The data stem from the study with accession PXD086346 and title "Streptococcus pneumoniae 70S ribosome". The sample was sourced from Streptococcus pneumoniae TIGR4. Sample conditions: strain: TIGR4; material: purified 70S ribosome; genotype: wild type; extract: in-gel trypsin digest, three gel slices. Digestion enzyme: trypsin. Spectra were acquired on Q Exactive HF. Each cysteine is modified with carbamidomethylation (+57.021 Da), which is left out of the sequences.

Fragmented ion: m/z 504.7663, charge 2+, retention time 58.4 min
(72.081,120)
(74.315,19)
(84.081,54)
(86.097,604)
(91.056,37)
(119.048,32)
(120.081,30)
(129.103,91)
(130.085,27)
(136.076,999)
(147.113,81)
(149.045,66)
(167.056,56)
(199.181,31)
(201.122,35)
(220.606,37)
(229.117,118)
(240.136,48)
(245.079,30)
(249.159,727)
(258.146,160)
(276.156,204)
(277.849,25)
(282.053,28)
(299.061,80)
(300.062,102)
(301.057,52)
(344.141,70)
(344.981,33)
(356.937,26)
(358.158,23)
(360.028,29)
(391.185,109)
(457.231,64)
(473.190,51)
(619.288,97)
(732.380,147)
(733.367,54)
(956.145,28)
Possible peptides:
- YIIDLDEK	almost certain
Precursor error: +0.5 ppm
Share of listed intensity explained: 78%
Protein's organism: Streptococcus pneumoniae
Observed mass: 1007.518 Da
Order not shown by the fragments: Y1-I2, D4-L5
Labelled peaks:
147.11 → y1+
276.16 → y2+
391.19 → y3+
619.29 → y5+
732.38 → y6+
733.37 → b6+
129.10 → y1-H2O+
130.09 → y1-NH3+
258.15 → y2-H2O+
249.16 → a2+
229.12 → int ID
245.08 → int DE
457.23 → int IDLD
473.19 → int DLDE
84.08 → imm(K-NH3)
86.10 → imm(L/I)
136.08 → imm(Y)